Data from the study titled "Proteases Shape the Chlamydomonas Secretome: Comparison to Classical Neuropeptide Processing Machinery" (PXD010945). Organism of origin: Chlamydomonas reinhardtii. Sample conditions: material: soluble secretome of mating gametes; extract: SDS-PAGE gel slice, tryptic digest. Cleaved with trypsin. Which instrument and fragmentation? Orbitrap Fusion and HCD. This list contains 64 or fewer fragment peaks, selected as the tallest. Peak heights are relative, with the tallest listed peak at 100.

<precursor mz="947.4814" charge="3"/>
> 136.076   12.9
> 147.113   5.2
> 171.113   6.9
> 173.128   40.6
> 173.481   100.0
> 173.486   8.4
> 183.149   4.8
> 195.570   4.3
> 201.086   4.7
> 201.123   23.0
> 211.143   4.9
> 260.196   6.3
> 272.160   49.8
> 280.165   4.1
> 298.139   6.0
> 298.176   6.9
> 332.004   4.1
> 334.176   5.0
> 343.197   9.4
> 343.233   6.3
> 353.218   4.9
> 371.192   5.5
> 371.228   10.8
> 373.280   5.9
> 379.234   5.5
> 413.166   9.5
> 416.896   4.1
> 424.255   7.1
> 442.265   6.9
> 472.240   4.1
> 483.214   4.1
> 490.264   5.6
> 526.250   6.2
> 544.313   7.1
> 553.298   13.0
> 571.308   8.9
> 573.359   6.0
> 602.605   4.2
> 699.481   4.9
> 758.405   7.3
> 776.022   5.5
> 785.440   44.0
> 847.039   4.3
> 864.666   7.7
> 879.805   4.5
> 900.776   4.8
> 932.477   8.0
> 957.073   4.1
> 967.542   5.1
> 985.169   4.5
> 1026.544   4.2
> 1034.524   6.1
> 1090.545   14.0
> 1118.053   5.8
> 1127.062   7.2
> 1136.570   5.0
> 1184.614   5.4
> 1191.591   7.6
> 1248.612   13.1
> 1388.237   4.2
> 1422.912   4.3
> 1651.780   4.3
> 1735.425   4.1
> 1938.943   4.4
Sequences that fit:
  SIAVAEPLSVFVDTYGTGTM[+15.9949]PDAEILK (confidence 99%)
PTMs: oxidation on M20; Calculated mass: 2839.4201 Da; Precursor error: +0.8 ppm; Matched intensity: 62%; Cleavages seen: 15 of 26; Precursor neutral mass: 2839.422 Da
Marked peaks: y1 = 147.113; y2 = 260.196; y3 = 373.280; y5 = 573.359; y7 = 785.440; y8 = 932.477; y10 = 1090.545; y11 = 1191.591; y12 = 1248.612; b2 = 201.123; b3 = 272.160; b4 = 371.228; b5 = 442.265; b6 = 571.308; b10 = 967.542; y10-CH4SO = 1026.544; y12-CH4SO = 1184.614; y21-NH3++ = 1127.062; b4-H2O = 353.218; b5-H2O = 424.255; b6-H2O = 553.298; a2 = 173.128; a4 = 343.233; int AV = 171.113; int PL-CO = 183.149; int AE = 201.086; int PL = 211.143; int PLS-H2O = 280.165; int AEP = 298.139; int PLS = 298.176; int SVF = 334.176; int AVAE = 371.192; int PDAE = 413.166; int PDAEI = 526.250; int PLSVF = 544.313; imm. Y = 136.076